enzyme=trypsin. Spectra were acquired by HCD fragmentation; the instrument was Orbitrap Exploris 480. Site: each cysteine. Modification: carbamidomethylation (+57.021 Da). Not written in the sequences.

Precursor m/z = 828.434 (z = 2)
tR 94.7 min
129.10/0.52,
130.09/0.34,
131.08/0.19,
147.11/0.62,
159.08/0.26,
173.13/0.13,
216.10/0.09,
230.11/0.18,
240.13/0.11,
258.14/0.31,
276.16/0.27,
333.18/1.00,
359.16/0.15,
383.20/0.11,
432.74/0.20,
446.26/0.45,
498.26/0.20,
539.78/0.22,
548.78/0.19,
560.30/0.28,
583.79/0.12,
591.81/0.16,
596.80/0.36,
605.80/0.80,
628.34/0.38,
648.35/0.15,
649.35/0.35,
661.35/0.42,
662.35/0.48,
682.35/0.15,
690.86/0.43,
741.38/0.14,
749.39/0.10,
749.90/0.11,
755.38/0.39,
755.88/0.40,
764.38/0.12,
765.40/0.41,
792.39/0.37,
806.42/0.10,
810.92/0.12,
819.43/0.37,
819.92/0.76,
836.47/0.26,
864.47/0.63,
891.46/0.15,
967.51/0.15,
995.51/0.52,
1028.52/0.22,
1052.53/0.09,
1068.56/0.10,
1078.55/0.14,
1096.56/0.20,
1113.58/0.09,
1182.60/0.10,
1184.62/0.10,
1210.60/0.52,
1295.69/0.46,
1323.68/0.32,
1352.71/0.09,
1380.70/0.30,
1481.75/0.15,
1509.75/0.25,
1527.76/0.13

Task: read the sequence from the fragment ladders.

The neutral mass is 1654.853 Da for the 2+ precursor at m/z 828.434.

Beginning at water plus a proton (19.018), read the y ions from the C-terminus:
y1 147.11: +128.09 = K
y2 276.16: +129.05 = E
y3 333.18: +57.02 = G
y4 446.26: +113.08 = L/I
y5 560.30: +114.04 = N
y6 661.35: +101.05 = T
y7 792.39: +131.04 = M
y8 891.46: +99.07 = V
y9 1028.52: +137.06 = H
y10 1184.62: +156.10 = R
Gap between the last y ion and the whole peptide (MH+): 471.24 = residues left unassigned

b series (read from the N-terminus; start 1.007, a proton):
b2 159.08: +158.07 = tentatively A + S, or G + T, order unknown
b3 230.11: +71.03 = A
b4 359.16: +129.05 = E
b6 628.34: +269.18 = tentatively L/I + R, order unknown
b7 765.40: +137.06 = H
b8 864.47: +99.07 = V
b9 995.51: +131.04 = M
b10 1096.56: +101.05 = T
b11 1210.60: +114.04 = N
b12 1323.68: +113.08 = L/I
b13 1380.70: +57.02 = G
b14 1509.75: +129.05 = E
(MH+ - H2O) less the final b ion: 128.10 = K

The complement of y 1184.62 lies 113.09 from b 359.16: L/I

These steps get as far as [158.07]AELRHVMTNLGEK, leaving the gaps open. L = Leu or Ile.

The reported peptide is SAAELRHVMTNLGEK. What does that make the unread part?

158.07 = SA (calculated 158.069)
Whole peptide: calculated 1654.846 Da, measured 1654.853.

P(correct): 0.99
Peaks accounted for:
129.10  y1-H2O
130.09  y1-NH3
131.08  a2
147.11  y1
159.08  b2
216.10  internal TN
230.11  b3
258.14  y2-H2O
276.16  y2
333.18  y3
359.16  b4
383.20  b7++
432.74  b8++
446.26  y4
498.26  b9++
539.78  b10-H2O++
548.78  b10++
560.30  y5
596.80  b11-H2O++
605.80  b11++
628.34  b6
649.35  y11++
661.35  y6
662.35  b12++
682.35  b13-NH3++
690.86  b13++
749.39  y13++
749.90  y13++ isotope
755.38  b14++
755.88  b14++ isotope
765.40  b7
792.39  y7
819.43  precursor-H2O++
819.92  precursor-NH3++
836.47  a8
864.47  b8
891.46  y8
967.51  a9
995.51  b9
1028.52  y9
1068.56  a10
1078.55  b10-H2O
1096.56  b10
1182.60  a11
1184.62  y10
1210.60  b11
1295.69  a12
1323.68  b12
1352.71  a13
1380.70  b13
1481.75  a14
1509.75  b14